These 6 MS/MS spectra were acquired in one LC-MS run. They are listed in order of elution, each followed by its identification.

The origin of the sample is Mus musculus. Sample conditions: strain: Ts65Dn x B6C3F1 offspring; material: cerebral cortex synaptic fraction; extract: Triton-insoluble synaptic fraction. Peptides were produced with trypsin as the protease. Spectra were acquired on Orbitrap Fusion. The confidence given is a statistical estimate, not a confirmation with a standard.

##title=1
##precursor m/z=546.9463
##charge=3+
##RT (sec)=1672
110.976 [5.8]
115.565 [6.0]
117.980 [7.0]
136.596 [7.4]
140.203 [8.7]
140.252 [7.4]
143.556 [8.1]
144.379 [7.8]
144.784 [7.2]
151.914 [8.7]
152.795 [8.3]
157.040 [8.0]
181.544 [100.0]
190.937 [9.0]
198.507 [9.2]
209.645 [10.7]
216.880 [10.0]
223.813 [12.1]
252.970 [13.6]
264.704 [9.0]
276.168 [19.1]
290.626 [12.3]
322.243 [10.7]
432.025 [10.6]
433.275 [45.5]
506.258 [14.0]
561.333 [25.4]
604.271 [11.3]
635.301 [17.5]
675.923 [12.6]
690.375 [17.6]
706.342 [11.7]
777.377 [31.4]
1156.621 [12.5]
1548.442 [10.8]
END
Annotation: y2 = 276.168, y4 = 506.258, y5 = 635.301, y6 = 706.342, y7 = 777.377, b1 = 433.275, b2 = 561.333, b3 = 690.375
Potential peptides: {"(tmtpro)-QQETAAAETETR": 0.99}

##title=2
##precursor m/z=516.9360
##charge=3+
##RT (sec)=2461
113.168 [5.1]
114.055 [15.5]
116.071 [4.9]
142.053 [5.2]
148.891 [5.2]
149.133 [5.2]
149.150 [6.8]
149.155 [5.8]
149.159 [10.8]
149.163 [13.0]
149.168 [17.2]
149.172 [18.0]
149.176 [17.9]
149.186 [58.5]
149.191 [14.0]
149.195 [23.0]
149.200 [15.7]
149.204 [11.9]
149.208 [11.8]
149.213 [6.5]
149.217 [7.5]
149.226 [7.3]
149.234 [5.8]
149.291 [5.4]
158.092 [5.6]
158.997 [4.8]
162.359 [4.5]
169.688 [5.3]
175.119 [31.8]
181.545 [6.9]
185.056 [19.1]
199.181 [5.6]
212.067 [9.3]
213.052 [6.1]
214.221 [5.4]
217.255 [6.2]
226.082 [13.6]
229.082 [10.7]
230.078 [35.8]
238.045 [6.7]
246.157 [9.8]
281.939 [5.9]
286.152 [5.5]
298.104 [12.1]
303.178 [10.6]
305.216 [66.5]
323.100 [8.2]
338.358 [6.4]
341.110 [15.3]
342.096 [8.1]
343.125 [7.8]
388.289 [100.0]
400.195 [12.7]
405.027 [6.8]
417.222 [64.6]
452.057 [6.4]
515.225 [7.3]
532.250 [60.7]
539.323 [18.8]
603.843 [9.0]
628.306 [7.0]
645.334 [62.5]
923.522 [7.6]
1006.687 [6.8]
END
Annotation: y1 = 175.119, y2 = 303.178, y3 = 417.222, y4 = 532.250, y5 = 645.334, y6^2 = 539.323, y7^2 = 603.843, b1 = 114.055, b2 = 229.082, b3 = 343.125, y1-17 = 158.092, y2-17 = 286.152, y3-17 = 400.195, y4-17 = 515.225, y5-17 = 628.306, intact tag = 305.216
Potential peptides: {"(ac)-ADNEK(tmtpro)LDNQR": 0.99}

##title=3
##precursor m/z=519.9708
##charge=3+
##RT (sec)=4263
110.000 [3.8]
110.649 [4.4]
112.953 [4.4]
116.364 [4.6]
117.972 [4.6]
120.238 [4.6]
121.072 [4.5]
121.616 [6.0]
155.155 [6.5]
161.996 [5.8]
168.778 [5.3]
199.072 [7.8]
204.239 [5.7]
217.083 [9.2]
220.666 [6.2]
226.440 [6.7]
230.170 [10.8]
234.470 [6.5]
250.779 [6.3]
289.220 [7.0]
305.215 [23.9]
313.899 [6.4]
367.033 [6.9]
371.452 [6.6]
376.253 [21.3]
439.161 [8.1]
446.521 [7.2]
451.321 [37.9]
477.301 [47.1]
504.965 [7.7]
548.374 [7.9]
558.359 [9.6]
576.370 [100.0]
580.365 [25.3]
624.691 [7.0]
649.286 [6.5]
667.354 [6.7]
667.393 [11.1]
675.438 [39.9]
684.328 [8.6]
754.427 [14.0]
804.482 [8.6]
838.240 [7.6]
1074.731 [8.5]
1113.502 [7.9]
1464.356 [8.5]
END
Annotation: y1 = 451.321, y2 = 580.365, y3 = 667.393, y4 = 754.427, b1 = 376.253, b2 = 477.301, b3 = 576.370, b4 = 675.438, b5 = 804.482, b3-18 = 558.359, a3 = 548.374, ES-18 internal = 199.072, ES internal = 217.083, intact tag = 305.215
Potential peptides: {"(tmtpro)-ATVVESSEK(tmtpro)": 0.99}

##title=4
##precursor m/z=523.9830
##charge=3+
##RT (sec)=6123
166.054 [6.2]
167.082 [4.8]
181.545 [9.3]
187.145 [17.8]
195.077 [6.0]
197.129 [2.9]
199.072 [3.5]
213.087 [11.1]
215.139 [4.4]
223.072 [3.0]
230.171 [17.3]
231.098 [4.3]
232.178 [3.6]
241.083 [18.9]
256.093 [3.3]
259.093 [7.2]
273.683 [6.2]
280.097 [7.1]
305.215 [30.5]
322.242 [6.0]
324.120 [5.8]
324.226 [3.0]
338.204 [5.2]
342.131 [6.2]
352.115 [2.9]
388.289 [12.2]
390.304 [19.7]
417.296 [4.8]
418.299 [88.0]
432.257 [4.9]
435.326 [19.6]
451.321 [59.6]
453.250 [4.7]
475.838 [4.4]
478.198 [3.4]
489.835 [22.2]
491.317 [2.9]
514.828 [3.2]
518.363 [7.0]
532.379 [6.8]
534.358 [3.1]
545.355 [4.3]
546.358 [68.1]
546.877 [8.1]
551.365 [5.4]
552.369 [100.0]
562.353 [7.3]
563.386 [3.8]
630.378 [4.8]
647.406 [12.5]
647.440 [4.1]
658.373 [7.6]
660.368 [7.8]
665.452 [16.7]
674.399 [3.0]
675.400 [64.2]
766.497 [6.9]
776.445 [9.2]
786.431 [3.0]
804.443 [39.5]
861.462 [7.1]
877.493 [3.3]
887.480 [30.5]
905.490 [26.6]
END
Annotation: y1 = 451.321, y2 = 552.369, y3 = 665.452, y4 = 766.497, b1 = 418.299, b2 = 546.358, b3 = 675.400, b4 = 804.443, b5 = 905.490, y2-18 = 534.358, y3-18 = 647.440, y3-18^2 = 324.226, b3-17 = 658.373, b4-18 = 786.431, b5-18 = 887.480, a1 = 390.304, a2 = 518.363, a3 = 647.406, a4 = 776.445, a5 = 877.493, TL-28 internal = 187.145, TL-18 internal = 197.129, ET-18 internal = 213.087, TL internal = 215.139, ET internal = 231.098, EE-18 internal = 241.083, EE internal = 259.093, intact tag = 305.215
Potential peptides: {"(tmtpro)-LQEETLTK(tmtpro)": 0.99}

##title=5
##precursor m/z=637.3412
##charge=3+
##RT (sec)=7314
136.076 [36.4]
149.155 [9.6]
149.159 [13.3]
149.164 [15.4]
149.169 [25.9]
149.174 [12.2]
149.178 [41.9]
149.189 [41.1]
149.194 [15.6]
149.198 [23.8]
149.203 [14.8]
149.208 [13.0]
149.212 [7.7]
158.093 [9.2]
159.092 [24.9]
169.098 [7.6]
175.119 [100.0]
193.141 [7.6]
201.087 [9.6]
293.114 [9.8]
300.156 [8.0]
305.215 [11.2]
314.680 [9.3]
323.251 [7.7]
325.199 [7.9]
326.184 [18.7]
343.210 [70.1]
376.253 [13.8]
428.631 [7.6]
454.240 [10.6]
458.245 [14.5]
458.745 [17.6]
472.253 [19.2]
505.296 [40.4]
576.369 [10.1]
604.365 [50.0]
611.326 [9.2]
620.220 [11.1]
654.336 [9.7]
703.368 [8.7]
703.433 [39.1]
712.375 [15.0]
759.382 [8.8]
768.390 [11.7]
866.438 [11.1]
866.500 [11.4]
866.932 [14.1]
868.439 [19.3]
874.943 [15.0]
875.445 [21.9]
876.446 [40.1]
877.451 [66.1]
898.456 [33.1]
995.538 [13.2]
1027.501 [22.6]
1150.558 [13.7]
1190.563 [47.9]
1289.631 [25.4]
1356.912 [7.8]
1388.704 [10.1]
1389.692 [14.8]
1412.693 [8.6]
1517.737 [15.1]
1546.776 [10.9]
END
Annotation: y1 = 175.119, y3 = 343.210, y4 = 472.253, y5^2 = 314.680, y7^2 = 458.245, y11^2 = 703.368, b1 = 376.253, b2 = 505.296, b3 = 604.365, b4 = 703.433, b5 = 866.500, b6 = 995.538, y1-17 = 158.093, y3-18 = 325.199, y3-17 = 326.184, y4-18 = 454.240, y5-17 = 611.326, y6-17 = 712.375, y7-17 = 898.456, y8-17 = 1027.501, y9-17 = 1190.563, y10-17 = 1289.631, y11-17 = 1388.704, y12-17 = 1517.737, y12-17^2 = 759.382, a3 = 576.369, PA internal = 169.098, YE internal = 293.114, Imm-Y = 136.076, Imm-W = 159.092, intact tag = 305.215
Potential peptides: {"(tmtpro)-AEVVYEWTREPAR": 0.99}

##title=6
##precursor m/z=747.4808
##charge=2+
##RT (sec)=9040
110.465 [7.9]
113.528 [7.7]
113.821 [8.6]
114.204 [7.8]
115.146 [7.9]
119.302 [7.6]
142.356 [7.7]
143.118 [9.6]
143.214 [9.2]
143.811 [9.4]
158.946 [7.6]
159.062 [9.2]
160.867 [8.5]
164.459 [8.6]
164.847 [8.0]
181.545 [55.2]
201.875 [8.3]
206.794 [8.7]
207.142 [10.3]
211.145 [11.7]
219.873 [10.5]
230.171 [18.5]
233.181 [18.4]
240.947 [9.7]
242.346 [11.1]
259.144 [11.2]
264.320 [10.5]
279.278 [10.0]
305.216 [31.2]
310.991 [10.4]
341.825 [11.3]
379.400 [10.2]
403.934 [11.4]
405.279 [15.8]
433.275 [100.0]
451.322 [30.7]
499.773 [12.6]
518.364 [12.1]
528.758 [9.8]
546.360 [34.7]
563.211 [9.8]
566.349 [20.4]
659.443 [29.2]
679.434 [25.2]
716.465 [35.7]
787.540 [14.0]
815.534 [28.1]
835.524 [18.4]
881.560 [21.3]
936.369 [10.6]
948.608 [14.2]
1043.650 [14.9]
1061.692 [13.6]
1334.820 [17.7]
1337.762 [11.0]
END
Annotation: y1 = 451.322, y2 = 566.349, y3 = 679.434, y5 = 835.524, y6 = 948.608, y7 = 1061.692, b1 = 433.275, b2 = 546.360, b3 = 659.443, b4 = 716.465, b5 = 815.534, b7 = 1043.650, a1 = 405.279, a2 = 518.364, a5 = 787.540, intact tag = 305.216
Potential peptides: {"(tmtpro)-QILGVIDK(tmtpro)": 0.99}